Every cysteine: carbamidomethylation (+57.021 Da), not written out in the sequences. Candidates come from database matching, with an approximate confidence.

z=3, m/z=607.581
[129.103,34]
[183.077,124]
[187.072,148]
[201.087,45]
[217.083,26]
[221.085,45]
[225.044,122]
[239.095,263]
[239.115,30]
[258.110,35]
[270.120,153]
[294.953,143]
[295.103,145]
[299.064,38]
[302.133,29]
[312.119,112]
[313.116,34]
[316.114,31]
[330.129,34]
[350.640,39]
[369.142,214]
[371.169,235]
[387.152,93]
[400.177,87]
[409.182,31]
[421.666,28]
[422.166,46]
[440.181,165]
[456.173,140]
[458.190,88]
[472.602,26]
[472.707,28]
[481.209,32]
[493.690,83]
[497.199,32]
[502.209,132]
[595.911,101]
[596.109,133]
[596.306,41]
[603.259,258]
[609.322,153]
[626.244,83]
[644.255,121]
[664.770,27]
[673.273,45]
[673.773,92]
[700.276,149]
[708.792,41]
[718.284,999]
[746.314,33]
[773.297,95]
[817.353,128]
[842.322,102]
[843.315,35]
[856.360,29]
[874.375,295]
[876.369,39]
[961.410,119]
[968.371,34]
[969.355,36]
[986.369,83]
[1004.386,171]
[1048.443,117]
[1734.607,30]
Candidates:
- EAEGAGEESSGVDTMTHN 99%
Modifications: none
Elemental formula: C70H109N21O34S
Calculated mass: 1819.7167 Da
Protein match: Sorting nexin-4 (SNX4, O95219)
Protein positions: 34-51
Species: Homo sapiens
Order taken from the database: E1-A2, G6-E7, H17-N18
Peak identities:
mz,ion
718.284,y6
874.375,y8
603.259,y5
371.169,y3
369.142,b4-H2O
1004.386,b11
440.181,b5-H2O
270.120,y2
700.276,y6-H2O
187.072,int EG
502.209,y4
817.353,y7
183.077,b2-H2O
644.255,b7
961.410,y9
1048.443,y10
312.119,b3-H2O
842.322,b9-H2O
773.297,b8
387.152,b4
458.190,b5
400.177,y7-H2O++
986.369,b11-H2O
626.244,b7-H2O
673.273,y13-H2O++
201.087,b2
708.792,y14-H2O++
350.640,y6-H2O++
258.110,int AEG
330.129,b3
746.314,y15++
497.199,b6-H2O
481.209,y9++
409.182,y7++
316.114,int GEE
239.115,int TH
856.360,y8-H2O
302.133,y5++
217.083,int ES

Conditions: Sample organism: Homo sapiens. For these spectra the fragmentation method was HCD.